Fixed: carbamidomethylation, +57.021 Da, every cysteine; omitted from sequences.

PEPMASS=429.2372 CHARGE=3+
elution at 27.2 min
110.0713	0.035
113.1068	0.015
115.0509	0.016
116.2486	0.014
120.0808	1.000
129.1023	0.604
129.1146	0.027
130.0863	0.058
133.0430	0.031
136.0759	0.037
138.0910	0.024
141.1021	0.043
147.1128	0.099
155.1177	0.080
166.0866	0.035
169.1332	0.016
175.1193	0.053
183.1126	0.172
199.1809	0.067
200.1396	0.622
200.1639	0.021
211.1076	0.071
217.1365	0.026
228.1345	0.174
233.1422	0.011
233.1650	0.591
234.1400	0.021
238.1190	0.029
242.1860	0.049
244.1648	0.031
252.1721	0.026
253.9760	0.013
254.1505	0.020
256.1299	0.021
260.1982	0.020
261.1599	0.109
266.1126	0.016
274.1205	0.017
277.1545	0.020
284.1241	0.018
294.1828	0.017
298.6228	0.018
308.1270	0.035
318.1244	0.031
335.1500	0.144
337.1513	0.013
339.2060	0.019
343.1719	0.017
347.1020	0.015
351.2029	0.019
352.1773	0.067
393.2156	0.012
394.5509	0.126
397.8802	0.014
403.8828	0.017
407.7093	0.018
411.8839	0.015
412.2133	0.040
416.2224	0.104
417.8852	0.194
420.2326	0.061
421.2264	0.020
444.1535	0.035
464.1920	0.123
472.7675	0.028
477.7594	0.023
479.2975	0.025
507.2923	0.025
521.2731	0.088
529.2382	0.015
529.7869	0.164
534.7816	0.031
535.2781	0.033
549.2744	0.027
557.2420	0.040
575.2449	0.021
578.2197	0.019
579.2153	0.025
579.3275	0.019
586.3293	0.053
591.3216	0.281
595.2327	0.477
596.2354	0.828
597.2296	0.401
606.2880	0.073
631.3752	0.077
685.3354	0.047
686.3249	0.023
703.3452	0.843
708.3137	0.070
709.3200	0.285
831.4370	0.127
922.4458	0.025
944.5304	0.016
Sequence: NLNLKPGECLK
Confidence: near certain, 99%
Bond coverage: 10 of 10; Protein's organism: Mus musculus; Precursor neutral mass: 1284.690 Da; Order taken from the database: none
Assignments:
147.11,y1 +K
260.20,y2 +L
420.23,y3 +C
549.27,y4 +E
606.29,y5 +G
703.35,y6 +P
352.18,y6++
831.44,y7 +K
416.22,y7++
944.53,y8 +L
472.77,y8++
529.79,y9++ +N
586.33,y10++ +L
228.13,b2 +NL
129.10,y1-H2O
130.09,y1-NH3
242.19,y2-H2O
685.34,y6-H2O
686.32,y6-NH3
343.17,y6-H2O++
407.71,y7-NH3++
521.27,y9-NH3++
211.11,b2-NH3
200.14,a2
266.11,internal PGE-H2O
284.12,internal PGE
347.10,internal GEC
444.15,internal PGEC
557.24,internal PGECL
133.04,immonium C(cam)

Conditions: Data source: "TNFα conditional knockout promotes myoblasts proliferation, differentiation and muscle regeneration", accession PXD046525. The analysed material came from Mus musculus. Peptides were generated by digestion with trypsin. Which instrument and fragmentation? Orbitrap Exploris 480 and HCD.